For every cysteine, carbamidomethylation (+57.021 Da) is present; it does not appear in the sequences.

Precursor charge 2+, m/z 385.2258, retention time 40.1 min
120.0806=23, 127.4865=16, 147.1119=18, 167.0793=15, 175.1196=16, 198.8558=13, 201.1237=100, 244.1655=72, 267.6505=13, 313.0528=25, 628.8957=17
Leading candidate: SLIDPPK
Reliability: fairly high
PTMs: none | Chemical formula: C35H60N8O11 | Calculated mass: 768.4382 Da | Error: -1.4 ppm | Explained intensity: 58%
Ions assigned: b2 = 201.1237 | y2 = 244.1655 | y1 = 147.1119

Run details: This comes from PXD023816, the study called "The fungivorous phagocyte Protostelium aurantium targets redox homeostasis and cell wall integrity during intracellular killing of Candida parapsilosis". Species in the dataset: Lodderomyces parapsilosis and Planoprotostelium fungivorum. The study examines how the fungivorous amoeba Protostelium aurantium kills the pathogenic yeast Candida parapsilosis. Intracellular vesicles (cytoplasmic granules) of amoebae fed on C. parapsilosis were isolated, acid-extracted and analysed by proteomics to identify fungolytic vesicular proteins. Sample conditions: material: amoeba trophozoite cytoplasmic granules; medium: 2 mM phosphate buffer with Candida parapsilosis as food; extract: 2% acetic acid extract of membrane pellet, 10 kDa concentrated. Peptides were generated by digestion with trypsin. The experiment used Q Exactive HF as its mass spectrometer.